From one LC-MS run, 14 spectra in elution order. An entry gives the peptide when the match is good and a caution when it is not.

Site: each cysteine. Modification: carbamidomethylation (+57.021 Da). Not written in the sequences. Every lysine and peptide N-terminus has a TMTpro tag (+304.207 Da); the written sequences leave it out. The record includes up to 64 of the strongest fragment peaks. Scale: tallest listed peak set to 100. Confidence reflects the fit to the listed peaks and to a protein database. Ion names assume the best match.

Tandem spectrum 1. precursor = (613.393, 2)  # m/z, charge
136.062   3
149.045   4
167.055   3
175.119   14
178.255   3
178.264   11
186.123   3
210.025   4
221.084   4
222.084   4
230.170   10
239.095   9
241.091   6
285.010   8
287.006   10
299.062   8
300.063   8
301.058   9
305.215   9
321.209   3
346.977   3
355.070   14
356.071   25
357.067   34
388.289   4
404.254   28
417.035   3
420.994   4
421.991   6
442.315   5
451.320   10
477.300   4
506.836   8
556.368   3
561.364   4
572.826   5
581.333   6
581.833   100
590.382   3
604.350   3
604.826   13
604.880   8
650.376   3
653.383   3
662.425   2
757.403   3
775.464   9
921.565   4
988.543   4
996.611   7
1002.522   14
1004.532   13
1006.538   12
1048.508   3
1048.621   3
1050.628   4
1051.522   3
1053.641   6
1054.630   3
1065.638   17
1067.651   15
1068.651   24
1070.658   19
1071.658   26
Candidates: unknown

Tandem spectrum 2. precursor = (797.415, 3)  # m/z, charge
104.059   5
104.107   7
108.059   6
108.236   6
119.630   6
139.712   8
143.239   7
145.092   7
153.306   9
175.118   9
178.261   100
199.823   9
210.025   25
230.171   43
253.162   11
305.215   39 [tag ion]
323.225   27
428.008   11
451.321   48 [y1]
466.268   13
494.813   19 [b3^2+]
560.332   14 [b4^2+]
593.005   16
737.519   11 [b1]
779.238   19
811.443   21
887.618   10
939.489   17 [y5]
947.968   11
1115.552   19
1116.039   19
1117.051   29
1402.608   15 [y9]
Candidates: {"KHNMCGDTEEEK": "favoured"}

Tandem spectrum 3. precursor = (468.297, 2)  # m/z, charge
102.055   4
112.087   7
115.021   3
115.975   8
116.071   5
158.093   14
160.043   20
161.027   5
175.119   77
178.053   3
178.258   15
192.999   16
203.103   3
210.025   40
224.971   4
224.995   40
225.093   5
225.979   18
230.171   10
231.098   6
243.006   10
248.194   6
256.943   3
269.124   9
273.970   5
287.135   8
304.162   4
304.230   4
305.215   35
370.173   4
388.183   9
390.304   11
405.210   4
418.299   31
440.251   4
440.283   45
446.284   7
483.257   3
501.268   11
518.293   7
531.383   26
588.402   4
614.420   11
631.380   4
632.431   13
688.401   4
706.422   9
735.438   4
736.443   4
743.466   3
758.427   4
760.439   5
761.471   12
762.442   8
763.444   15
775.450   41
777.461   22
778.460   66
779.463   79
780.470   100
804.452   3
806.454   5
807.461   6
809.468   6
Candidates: none found

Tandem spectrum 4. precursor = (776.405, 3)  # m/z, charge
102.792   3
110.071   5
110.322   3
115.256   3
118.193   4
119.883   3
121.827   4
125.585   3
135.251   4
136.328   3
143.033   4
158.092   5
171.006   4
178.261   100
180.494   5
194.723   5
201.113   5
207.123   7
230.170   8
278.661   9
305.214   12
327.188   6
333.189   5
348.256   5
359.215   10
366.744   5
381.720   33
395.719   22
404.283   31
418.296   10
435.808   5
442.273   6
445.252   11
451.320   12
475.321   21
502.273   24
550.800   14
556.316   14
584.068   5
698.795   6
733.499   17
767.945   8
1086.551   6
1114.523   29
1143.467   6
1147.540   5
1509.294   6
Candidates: no confident match

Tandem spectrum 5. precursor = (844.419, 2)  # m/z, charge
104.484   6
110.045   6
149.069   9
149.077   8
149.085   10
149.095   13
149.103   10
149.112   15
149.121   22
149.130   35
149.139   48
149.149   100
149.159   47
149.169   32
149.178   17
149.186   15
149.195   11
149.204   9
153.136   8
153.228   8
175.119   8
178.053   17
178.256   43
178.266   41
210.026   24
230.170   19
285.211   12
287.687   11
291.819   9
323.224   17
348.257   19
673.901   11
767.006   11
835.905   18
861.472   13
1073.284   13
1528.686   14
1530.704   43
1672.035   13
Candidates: unassigned

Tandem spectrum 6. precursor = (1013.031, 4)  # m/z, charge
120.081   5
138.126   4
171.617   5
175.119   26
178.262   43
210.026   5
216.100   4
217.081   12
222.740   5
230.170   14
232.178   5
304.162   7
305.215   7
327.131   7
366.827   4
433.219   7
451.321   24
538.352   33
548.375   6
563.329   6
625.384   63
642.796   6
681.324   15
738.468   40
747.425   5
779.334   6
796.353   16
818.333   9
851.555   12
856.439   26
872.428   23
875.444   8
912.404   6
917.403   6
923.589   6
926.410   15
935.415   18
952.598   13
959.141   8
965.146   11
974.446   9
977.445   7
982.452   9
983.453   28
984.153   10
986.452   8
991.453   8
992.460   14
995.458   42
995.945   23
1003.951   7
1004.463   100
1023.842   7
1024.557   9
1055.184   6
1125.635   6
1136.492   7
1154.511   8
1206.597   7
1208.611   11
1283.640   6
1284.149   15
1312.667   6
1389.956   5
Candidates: no reliable match

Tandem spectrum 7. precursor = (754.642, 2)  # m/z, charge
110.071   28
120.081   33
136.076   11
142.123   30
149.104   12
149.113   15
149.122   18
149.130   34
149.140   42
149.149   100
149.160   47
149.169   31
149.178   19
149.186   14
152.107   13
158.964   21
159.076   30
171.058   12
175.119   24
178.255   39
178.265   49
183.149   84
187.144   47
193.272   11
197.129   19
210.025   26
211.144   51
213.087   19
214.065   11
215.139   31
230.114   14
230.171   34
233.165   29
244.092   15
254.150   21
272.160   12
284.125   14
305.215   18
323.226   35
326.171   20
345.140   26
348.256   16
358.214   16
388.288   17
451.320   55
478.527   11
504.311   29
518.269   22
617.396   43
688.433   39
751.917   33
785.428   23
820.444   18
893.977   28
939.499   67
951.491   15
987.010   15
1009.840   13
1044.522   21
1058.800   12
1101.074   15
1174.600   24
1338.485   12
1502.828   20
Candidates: unassigned

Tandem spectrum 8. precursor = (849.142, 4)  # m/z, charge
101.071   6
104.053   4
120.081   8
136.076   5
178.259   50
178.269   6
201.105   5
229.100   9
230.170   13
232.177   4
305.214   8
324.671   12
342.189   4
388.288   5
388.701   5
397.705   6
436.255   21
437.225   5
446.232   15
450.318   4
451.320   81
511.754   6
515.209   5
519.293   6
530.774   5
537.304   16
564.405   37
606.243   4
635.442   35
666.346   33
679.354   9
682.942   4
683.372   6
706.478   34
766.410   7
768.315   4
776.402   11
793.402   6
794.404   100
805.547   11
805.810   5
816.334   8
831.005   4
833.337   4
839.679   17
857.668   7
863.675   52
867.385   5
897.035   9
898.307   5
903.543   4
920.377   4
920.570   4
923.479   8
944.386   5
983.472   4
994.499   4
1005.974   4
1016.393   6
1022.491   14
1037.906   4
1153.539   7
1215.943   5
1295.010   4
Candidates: unidentified

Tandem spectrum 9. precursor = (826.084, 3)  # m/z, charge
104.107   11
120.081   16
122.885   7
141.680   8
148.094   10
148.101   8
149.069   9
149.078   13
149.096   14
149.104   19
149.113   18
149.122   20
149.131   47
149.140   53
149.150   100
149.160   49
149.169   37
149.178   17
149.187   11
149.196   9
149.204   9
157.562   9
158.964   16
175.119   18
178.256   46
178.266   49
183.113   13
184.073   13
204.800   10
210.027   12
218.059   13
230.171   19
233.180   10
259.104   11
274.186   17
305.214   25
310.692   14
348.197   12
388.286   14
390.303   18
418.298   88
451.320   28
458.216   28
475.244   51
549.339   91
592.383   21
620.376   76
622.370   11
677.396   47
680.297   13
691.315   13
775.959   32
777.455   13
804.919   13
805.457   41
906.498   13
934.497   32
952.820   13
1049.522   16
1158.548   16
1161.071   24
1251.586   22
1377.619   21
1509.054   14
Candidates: unassigned

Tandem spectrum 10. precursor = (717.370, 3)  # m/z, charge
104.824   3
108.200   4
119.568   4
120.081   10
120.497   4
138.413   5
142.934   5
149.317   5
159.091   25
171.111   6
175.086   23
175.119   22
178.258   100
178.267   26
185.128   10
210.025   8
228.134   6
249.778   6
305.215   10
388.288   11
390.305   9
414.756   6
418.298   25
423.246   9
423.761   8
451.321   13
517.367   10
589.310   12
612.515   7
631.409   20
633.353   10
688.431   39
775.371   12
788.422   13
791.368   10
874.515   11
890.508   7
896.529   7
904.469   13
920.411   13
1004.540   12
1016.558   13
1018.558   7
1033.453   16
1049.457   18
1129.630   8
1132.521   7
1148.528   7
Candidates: unknown

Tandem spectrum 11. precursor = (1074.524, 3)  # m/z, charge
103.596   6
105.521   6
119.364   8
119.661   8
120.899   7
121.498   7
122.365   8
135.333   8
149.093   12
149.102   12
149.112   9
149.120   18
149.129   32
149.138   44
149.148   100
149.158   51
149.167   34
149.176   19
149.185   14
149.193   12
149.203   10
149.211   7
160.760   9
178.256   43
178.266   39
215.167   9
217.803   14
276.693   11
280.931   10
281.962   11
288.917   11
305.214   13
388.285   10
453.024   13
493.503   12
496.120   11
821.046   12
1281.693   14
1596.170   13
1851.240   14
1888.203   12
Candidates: no confident match

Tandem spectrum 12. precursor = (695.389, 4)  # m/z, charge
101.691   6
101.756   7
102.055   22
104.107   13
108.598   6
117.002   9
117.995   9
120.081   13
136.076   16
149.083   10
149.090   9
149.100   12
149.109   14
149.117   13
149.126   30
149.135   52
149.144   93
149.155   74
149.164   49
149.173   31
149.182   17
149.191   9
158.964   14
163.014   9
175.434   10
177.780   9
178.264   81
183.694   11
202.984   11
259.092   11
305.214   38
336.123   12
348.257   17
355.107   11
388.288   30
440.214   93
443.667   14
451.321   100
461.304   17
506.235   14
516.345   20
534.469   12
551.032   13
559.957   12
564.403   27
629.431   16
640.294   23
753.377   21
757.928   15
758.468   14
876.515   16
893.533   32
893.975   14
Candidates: no peptide assigned

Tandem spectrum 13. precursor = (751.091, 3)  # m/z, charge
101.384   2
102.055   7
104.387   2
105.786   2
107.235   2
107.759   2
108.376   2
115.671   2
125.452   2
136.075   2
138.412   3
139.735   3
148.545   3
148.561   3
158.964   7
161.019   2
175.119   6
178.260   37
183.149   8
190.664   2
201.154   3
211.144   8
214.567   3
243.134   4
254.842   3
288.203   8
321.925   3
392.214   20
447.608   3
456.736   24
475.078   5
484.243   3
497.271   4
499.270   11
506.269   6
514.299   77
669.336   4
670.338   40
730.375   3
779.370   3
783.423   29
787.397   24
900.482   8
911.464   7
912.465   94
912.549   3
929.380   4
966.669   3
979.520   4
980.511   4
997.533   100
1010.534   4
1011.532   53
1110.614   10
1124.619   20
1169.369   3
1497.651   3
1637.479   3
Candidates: not identified

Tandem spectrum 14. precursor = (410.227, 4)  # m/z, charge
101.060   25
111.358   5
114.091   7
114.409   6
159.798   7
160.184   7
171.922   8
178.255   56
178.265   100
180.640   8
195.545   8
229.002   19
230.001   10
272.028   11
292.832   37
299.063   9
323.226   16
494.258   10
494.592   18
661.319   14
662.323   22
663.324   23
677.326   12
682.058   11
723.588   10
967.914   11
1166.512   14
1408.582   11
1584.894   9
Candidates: no reliable match

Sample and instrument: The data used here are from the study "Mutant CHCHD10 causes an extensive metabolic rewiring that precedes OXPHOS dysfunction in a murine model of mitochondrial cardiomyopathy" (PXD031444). The specimen is from Mus musculus. Conditions of this sample: material: heart. Cleavage enzyme: trypsin. Setup: Orbitrap Fusion Lumos, HCD.